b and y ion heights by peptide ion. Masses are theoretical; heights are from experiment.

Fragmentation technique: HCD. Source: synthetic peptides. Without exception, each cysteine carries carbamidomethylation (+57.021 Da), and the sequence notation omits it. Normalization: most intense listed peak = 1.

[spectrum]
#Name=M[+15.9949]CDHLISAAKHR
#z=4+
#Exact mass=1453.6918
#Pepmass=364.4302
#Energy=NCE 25
ProductMz | height | label
---: | ---: | ---:
156.5926 | 0.17 | y2++
175.1190 | 0.28 | y1
220.6400 | 0.02 | y3++
223.7979 | 0.05 | y6+++
256.1586 | 0.14 | y4++
261.4926 | 0.01 | y7+++
280.5832 | 0.02 | b4++
291.6772 | 0.12 | y5++
299.1873 | 0.06 | y8+++
308.0733 | 0.02 | b2
312.1779 | 0.44 | y2
335.1932 | 1.00 | y6++
344.8736 | 0.14 | y9+++
383.2159 | 0.41 | y10+++
391.7352 | 0.46 | y7++
423.1003 | 0.04 | b3
436.5594 | 0.32 | y11+++
440.2728 | 0.15 | y3
448.2773 | 0.17 | y8++
511.3099 | 0.16 | y4
516.8067 | 0.04 | y9++
560.1592 | 0.10 | b4
582.3470 | 0.09 | y5
669.3791 | 0.17 | y6
673.2432 | 0.01 | b5

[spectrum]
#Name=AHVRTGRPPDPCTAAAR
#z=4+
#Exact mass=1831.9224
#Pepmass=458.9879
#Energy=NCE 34
ProductMz | height | label
---: | ---: | ---:
175.1190 | 0.20 | y1
209.1033 | 0.18 | b2
246.1561 | 0.11 | y2
317.1932 | 0.34 | y3
363.1967 | 0.33 | b10+++
373.6843 | 0.04 | y7++
388.2303 | 0.32 | y4
395.5476 | 0.04 | b11+++
464.2728 | 0.03 | b4
489.2780 | 0.35 | y5
542.2827 | 0.17 | y15+++
544.2914 | 1.00 | b10++
587.9691 | 0.04 | y16+++
592.8178 | 0.17 | b11++
649.3086 | 0.08 | y6
672.8331 | 0.09 | b12++
723.3569 | 0.06 | b13++
746.3614 | 0.32 | y7

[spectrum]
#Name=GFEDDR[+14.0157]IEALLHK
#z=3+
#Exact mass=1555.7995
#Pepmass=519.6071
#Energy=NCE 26
ProductMz | height | label
---: | ---: | ---:
205.0972 | 0.13 | b2
284.1717 | 0.02 | y2
397.2558 | 0.01 | y3
497.3138 | 0.02 | y8++
554.8273 | 0.10 | y9++
581.3770 | 0.03 | y5
612.3408 | 0.26 | y10++
676.8621 | 1.00 | y11++
710.4196 | 0.02 | y6

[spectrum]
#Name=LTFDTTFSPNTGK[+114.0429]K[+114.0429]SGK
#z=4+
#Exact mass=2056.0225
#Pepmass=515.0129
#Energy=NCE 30
ProductMz | height | label
---: | ---: | ---:
147.1128 | 0.09 | y1
204.1343 | 0.05 | y2
215.1390 | 0.11 | b2
291.1663 | 0.08 | y3
382.2072 | 0.08 | y9+++
416.7354 | 0.03 | y6++
467.2592 | 0.05 | y7++
477.2344 | 0.05 | b4
524.2807 | 0.07 | y8++
533.3042 | 0.08 | y4
572.8071 | 1.00 | y9++
578.2820 | 0.05 | b5
616.3231 | 0.37 | y10++
679.3297 | 0.04 | b6
689.8573 | 0.12 | y11++
832.4636 | 0.12 | y6
933.5112 | 0.07 | y7
1047.5542 | 0.06 | y8
1144.6069 | 0.04 | y9

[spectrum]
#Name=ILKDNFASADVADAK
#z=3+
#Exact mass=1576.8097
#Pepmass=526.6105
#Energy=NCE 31
ProductMz | height | label
---: | ---: | ---:
147.1128 | 0.06 | y1
218.1499 | 0.31 | y2
227.1754 | 0.13 | b2
333.1768 | 0.13 | y3
345.1768 | 0.04 | y7++
366.2080 | 0.06 | b6++
388.6929 | 0.02 | y8++
401.7265 | 0.02 | b7++
404.2140 | 0.27 | y4
445.2425 | 0.01 | b8++
470.2973 | 0.03 | b4
503.2824 | 0.32 | y5
538.2745 | 0.03 | b10++
584.3402 | 0.11 | b5
676.3281 | 0.16 | y13++
689.3464 | 0.39 | y7
731.4086 | 0.26 | b6
732.8701 | 0.11 | y14++
776.3785 | 1.00 | y8
802.4457 | 0.08 | b7
847.4156 | 0.19 | y9
889.4778 | 0.03 | b8
994.4840 | 0.01 | y10
1075.5419 | 0.03 | b10
1223.5538 | 0.02 | y12

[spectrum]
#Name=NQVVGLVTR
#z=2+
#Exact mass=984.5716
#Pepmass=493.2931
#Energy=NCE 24
ProductMz | height | label
---: | ---: | ---:
175.1190 | 0.02 | y1
243.1088 | 0.80 | b2
276.1666 | 0.05 | y2
322.7081 | 0.02 | y6++
342.1772 | 0.45 | b3
375.2350 | 0.08 | y3
436.2716 | 0.02 | y8++
441.2456 | 0.07 | b4
488.3191 | 0.06 | y4
545.3406 | 0.61 | y5
644.4090 | 1.00 | y6
743.4774 | 0.87 | y7

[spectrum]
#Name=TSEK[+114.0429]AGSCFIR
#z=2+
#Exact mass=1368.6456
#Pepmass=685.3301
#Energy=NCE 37
ProductMz | height | label
---: | ---: | ---:
175.1190 | 0.16 | y1
189.0870 | 0.07 | b2
288.2030 | 0.04 | y2
435.2714 | 0.04 | y3
526.7689 | 0.02 | y8++
560.2675 | 0.02 | b4
595.3021 | 0.07 | y4
631.3046 | 0.01 | b5
682.3341 | 0.10 | y5
739.3556 | 0.73 | y6
810.3927 | 1.00 | y7
1052.5305 | 0.20 | y8
1181.5731 | 0.08 | y9
1268.6052 | 0.01 | y10

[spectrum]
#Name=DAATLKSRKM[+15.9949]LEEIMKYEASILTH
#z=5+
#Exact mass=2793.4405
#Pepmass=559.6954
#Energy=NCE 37
ProductMz | height | label
---: | ---: | ---:
156.0768 | 1.00 | y1
187.0713 | 0.22 | b2
242.1499 | 0.03 | y4++
257.1244 | 0.35 | y2
258.1085 | 0.04 | b3
359.1561 | 0.03 | b4
370.2085 | 0.28 | y3
483.2926 | 0.06 | y4
531.2849 | 0.02 | y9++
559.8030 | 0.02 | b10++
570.3246 | 0.09 | y5
641.3617 | 0.09 | y6
653.3472 | 0.04 | y11++
745.3876 | 0.04 | b13++
770.4043 | 0.08 | y7
801.9296 | 0.04 | b14++
867.4499 | 0.07 | b15++
931.4974 | 0.03 | b16++
933.4677 | 0.05 | y8
1061.5626 | 0.03 | y9

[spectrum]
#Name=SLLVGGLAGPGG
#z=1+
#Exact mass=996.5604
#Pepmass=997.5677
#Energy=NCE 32
ProductMz | height | label
---: | ---: | ---:
133.0608 | 0.02 | y2
201.1234 | 0.27 | b2
230.1135 | 1.00 | y3
287.1350 | 0.71 | y4
314.2074 | 0.74 | b3
358.1721 | 0.31 | y5
413.2758 | 0.16 | b4
470.2973 | 0.08 | b5
471.2562 | 0.14 | y6
527.3188 | 0.37 | b6
528.2776 | 0.11 | y7
585.2991 | 0.17 | y8
640.4028 | 0.24 | b7
684.3675 | 0.08 | y9
711.4399 | 0.12 | b8
768.4614 | 0.09 | b9
797.4516 | 0.04 | y10
922.5356 | 0.02 | b11

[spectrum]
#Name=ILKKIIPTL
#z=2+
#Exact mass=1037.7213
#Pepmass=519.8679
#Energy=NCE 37
ProductMz | height | label
---: | ---: | ---:
132.1019 | 0.38 | y1
227.1754 | 0.24 | b2
233.1496 | 0.36 | y2
242.1863 | 0.18 | b4++
330.2024 | 0.66 | y3
355.2704 | 0.29 | b3
403.7968 | 0.03 | b7++
443.2864 | 0.10 | y4
454.3206 | 0.05 | b8++
463.3259 | 0.04 | y8++
483.3653 | 1.00 | b4
596.4494 | 0.67 | b5
684.4655 | 0.07 | y6
709.5334 | 0.36 | b6
812.5604 | 0.26 | y7
907.6339 | 0.06 | b8
925.6445 | 0.07 | y8

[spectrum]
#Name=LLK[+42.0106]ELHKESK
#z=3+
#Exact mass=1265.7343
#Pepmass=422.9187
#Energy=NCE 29
ProductMz | height | label
---: | ---: | ---:
147.1128 | 0.07 | y1
227.1754 | 0.07 | b2
234.1448 | 0.23 | y2
314.6743 | 0.03 | y5++
363.1874 | 0.07 | y3
371.2163 | 0.04 | y6++
397.2809 | 0.03 | b3
435.7376 | 0.03 | y7++
491.2824 | 0.13 | y4
520.7904 | 1.00 | y8++
526.3235 | 0.03 | b4
577.3324 | 0.62 | y9++
628.3413 | 0.14 | y5
741.4254 | 0.13 | y6
870.4680 | 0.18 | y7
1040.5735 | 0.02 | y8

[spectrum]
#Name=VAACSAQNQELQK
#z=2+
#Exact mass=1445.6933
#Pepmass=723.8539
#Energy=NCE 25
ProductMz | height | label
---: | ---: | ---:
147.1128 | 0.38 | y1
171.1128 | 0.41 | b2
242.1499 | 0.33 | b3
275.1714 | 0.32 | y2
388.2554 | 0.20 | y3
517.2980 | 0.31 | y4
603.2826 | 0.46 | y10++
638.8011 | 1.00 | y11++
674.3197 | 0.26 | y12++
759.3995 | 0.49 | y6
887.4581 | 0.61 | y7
958.4952 | 0.46 | y8
1045.5272 | 0.94 | y9
1205.5579 | 0.29 | y10
1276.5950 | 0.33 | y11

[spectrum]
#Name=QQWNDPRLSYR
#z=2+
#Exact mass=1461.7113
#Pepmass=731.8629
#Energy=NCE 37
ProductMz | height | label
---: | ---: | ---:
175.1190 | 0.10 | y1
257.1244 | 0.07 | b2
338.1823 | 0.02 | y2
396.2298 | 1.00 | y6++
425.2143 | 0.04 | y3
443.2037 | 0.01 | b3
538.2984 | 0.07 | y4
603.8044 | 0.01 | y9++
672.2736 | 0.02 | b5
791.4523 | 0.19 | y6